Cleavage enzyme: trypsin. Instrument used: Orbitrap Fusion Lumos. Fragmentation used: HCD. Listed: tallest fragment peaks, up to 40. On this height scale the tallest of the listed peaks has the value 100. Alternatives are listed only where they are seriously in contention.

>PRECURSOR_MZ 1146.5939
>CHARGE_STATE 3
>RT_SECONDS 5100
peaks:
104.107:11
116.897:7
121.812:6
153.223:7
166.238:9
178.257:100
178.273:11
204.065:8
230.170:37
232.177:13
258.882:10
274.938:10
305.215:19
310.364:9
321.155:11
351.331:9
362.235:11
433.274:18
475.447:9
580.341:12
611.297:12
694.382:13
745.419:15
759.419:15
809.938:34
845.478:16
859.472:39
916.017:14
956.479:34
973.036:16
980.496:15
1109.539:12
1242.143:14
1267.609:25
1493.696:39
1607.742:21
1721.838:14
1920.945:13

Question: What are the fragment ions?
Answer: y4 (611.297), y7 (980.496), y8 (1109.539), y10 (1267.609), y12 (1493.696), y13 (1607.742), y16 (1920.945), b1 (362.235), b2 (433.274), b3 (580.341), b4 (694.382), b6 (956.479), b8(2+) (759.419), b9(2+) (809.938), b10(2+) (859.472), b11(2+) (916.017), b12(2+) (973.036), y2-NH3 (321.155), whole tag (305.215)

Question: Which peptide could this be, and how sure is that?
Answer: {"(+304.21)-GAFNFDK(+304.21)ETVINPETGEQIQSWYR": "99%"}

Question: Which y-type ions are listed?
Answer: y4, y7, y8, y10, y12, y13 and y16.

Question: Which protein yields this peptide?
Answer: Dipeptidyl peptidase 3 (Dpp3, Q99KK7), residues 467 to 490.

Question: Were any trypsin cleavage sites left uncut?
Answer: 1, C-terminal to K7.